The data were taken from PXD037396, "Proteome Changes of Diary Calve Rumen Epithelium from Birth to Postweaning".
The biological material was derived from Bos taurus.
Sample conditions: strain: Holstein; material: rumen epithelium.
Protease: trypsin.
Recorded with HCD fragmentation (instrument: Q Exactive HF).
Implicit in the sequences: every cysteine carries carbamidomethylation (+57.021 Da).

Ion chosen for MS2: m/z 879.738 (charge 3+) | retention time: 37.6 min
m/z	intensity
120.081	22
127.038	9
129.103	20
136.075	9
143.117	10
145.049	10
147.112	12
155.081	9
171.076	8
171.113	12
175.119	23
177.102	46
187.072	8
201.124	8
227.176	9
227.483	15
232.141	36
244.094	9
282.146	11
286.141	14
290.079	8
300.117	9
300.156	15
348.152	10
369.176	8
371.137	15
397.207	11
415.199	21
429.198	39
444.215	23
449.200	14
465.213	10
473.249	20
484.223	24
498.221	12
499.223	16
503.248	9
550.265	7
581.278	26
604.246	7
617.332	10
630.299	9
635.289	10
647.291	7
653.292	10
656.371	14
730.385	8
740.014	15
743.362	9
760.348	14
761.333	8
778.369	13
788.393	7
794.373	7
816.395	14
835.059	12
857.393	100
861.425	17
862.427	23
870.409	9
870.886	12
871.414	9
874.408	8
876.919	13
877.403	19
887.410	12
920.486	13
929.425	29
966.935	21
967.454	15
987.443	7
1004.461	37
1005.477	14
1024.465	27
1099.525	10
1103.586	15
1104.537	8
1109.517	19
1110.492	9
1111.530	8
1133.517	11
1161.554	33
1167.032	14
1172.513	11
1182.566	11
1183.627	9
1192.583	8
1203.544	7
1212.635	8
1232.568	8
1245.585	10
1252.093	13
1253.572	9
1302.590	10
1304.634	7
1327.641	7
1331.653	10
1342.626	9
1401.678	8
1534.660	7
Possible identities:
  IKGVTCEDVNECEVFPGVCPN(deam)GR, good, 90%
Chemical formula: C109H173N31O39S3
Explained intensity: 26%
Cleavages seen: 12 of 22
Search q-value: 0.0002
Protein match: Fibrillin-2 (FBN2, F1MTZ4)
Protein positions: 948-970
Neutral mass: 2636.192 Da
Fragment ions:
- y8, 857.393
- y8(2+), 429.198
- y9, 1004.461
- y2, 232.141
- y1, 175.119
- y4, 444.215
- imm F, 120.081
- y7, 760.348
- b11, 1245.585
- b10-NH3, 1099.525
- y11, 1232.568
- y13(2+), 761.333
- y9-NH3, 987.443
- b10-NH3(2+), 550.265
- b21(2+), 1203.544
- b7, 788.393
- y5, 604.246
- b13, 1534.660